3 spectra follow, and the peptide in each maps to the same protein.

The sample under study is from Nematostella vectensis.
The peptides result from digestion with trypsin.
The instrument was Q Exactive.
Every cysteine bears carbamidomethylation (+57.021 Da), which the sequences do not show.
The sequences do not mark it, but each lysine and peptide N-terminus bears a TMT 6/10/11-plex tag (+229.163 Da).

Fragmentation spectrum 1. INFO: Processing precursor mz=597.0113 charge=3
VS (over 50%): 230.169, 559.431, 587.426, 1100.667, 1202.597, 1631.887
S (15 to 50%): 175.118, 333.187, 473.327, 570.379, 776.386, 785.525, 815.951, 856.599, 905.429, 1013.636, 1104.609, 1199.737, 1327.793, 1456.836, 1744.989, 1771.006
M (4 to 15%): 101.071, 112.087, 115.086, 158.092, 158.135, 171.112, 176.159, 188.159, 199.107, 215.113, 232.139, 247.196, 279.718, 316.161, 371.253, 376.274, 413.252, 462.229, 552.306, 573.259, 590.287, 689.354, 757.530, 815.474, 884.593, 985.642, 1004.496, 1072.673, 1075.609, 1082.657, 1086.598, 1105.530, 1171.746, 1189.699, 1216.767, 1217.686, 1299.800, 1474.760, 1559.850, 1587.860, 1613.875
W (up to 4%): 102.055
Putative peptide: KPTVESVQETGR, secure
Annotation: 101.071 = immonium Q, 102.055 = immonium E, 112.087 = immonium R-NH3, 158.092 = y1-NH3, 171.112 = int PT-CO, 175.118 = y1, 199.107 = int PT, 215.113 = y2-NH3, 230.169 = intact tag, 232.139 = y2, 316.161 = y3-NH3, 333.187 = y3, 462.229 = y4, 559.431 = a1, 573.259 = y5-NH3, 587.426 = b1, 590.287 = y5, 689.354 = y6, 757.530 = a3, 776.386 = y7, 785.525 = b3, 856.599 = a4, 884.593 = b4, 905.429 = y8, 985.642 = a5, 1004.496 = y9, 1013.636 = b5, 1072.673 = a6, 1082.657 = b6-H2O, 1100.667 = b6, 1171.746 = a7, 1199.737 = b7, 1202.597 = y11, 1299.800 = a8, 1327.793 = b8, 1456.836 = b9

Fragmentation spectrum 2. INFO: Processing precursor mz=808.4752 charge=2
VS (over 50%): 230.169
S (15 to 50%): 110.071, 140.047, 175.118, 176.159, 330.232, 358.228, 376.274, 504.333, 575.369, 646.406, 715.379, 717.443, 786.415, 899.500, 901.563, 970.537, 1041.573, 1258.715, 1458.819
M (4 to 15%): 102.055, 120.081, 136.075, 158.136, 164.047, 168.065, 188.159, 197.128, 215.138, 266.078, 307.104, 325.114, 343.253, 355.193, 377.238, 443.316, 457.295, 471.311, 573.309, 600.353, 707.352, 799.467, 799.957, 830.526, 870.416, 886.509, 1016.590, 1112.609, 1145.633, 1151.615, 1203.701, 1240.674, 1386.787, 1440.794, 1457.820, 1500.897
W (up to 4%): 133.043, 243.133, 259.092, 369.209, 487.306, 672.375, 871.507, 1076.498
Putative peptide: QLEDALAAAQK, secure
Annotation: 102.055 = immonium E, 215.138 = int LE-CO, 230.169 = intact tag, 243.133 = int LE, 330.232 = a1, 358.228 = b1, 376.274 = y1, 443.316 = a2, 471.311 = b2, 487.306 = y2-NH3, 504.333 = y2, 575.369 = y3, 600.353 = b3, 646.406 = y4, 715.379 = b4, 717.443 = y5, 786.415 = b5, 799.467 = parent-H2O(2+), 799.957 = parent-NH3(2+), 830.526 = y6, 871.507 = a6, 899.500 = b6, 901.563 = y7, 970.537 = b7, 1016.590 = y8, 1041.573 = b8, 1112.609 = b9, 1145.633 = y9, 1240.674 = b10, 1258.715 = y10

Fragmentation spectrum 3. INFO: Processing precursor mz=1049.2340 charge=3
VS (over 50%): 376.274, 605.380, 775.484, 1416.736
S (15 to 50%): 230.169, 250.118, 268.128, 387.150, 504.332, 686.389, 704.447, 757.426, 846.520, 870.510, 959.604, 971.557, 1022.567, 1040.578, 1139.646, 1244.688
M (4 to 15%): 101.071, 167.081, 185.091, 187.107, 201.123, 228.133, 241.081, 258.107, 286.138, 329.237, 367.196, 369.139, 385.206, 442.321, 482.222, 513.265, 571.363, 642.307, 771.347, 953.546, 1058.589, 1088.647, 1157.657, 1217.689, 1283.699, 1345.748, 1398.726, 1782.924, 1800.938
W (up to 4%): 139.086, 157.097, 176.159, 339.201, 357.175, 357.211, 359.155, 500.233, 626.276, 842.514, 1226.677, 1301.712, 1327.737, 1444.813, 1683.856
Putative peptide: VLEDALTSVSGDPSTVQEELAAVTQK, secure
Annotation: 101.071 = immonium Q, 157.097 = int PS-CO, 167.081 = int PS-H2O, 185.091 = int PS, 187.107 = int SV, 201.123 = int TV, 228.133 = int VQ, 230.169 = intact tag, 258.107 = int QE, 268.128 = int PST-H2O, 286.138 = int PST, 329.237 = b1, 357.175 = int VQE, 359.155 = int VSGD, 369.139 = int QEE-H2O, 376.274 = y1, 385.206 = int PSTV, 387.150 = int QEE, 442.321 = b2, 500.233 = int QEEL, 504.332 = y2, 513.265 = int PSTVQ, 571.363 = b3, 605.380 = y3, 642.307 = int PSTVQE, 686.389 = b4, 704.447 = y4, 757.426 = b5, 775.484 = y5, 842.514 = a6, 846.520 = y6, 870.510 = b6, 953.546 = b7-H2O, 959.604 = y7, 971.557 = b7, 1040.578 = b8-H2O, 1058.589 = b8, 1088.647 = y8, 1139.646 = b9-H2O, 1157.657 = b9, 1217.689 = y9, 1226.677 = b10-H2O, 1244.688 = b10, 1283.699 = b11-H2O, 1301.712 = b11, 1327.737 = y10-H2O, 1345.748 = y10, 1398.726 = b12-H2O, 1416.736 = b12, 1444.813 = y11, 1683.856 = b15-H2O, 1782.924 = b16-H2O, 1800.938 = b16

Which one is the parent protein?
Uncharacterized protein (NEMVEDRAFT_v1g221291, A7T2A8).

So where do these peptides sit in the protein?
VLEDALTSVSGDPSTVQEELAAVTQK (349-374), KPTVESVQETGR (448-459), QLEDALAAAQK (497-507).

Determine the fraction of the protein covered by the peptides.
49 of 1459 residues covered (3%).